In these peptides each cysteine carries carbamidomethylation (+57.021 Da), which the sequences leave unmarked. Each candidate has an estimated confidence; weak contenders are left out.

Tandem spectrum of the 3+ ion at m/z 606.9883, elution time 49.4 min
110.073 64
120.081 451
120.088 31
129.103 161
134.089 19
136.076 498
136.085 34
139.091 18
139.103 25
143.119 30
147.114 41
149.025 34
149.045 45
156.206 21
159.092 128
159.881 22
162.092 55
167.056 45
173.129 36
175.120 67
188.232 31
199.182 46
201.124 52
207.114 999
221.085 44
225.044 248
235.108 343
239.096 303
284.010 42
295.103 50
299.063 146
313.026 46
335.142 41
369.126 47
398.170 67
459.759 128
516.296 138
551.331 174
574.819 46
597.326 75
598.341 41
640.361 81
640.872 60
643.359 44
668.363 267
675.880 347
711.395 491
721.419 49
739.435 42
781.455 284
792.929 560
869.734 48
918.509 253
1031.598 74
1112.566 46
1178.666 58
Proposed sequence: SFYAATFLHLAHVWR
Reliability: firm, 99%
Alternative assignments: none
Modified residues: none | Calculated mass: 1817.9366 Da | Intensity explained: 70% | Bond coverage: 11 of 14 | Protein match: ELMO domain-containing protein 3 (ELMOD3, Q96FG2) | Position in protein: 286-300 | Species: Homo sapiens | Neutral mass: 1817.943 Da | Order not shown by the fragments: S1-F2, H12-W14
Fragment assignments: immonium H at 110.073; immonium F at 120.081; immonium Y at 136.076; immonium W at 159.092; y1 at 175.120; a2 at 207.114; b2 at 235.108; b3 at 398.170; y7++ at 459.759; y8++ at 516.296; y4 at 597.326; y10++ at 640.361; y5 at 668.363; y11++ at 675.880; y12++ at 711.395; y6 at 781.455; y13++ at 792.929; y7 at 918.509; y8 at 1031.598; y9 at 1178.666

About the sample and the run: Organism(s): Homo sapiens. Which fragmentation method? HCD.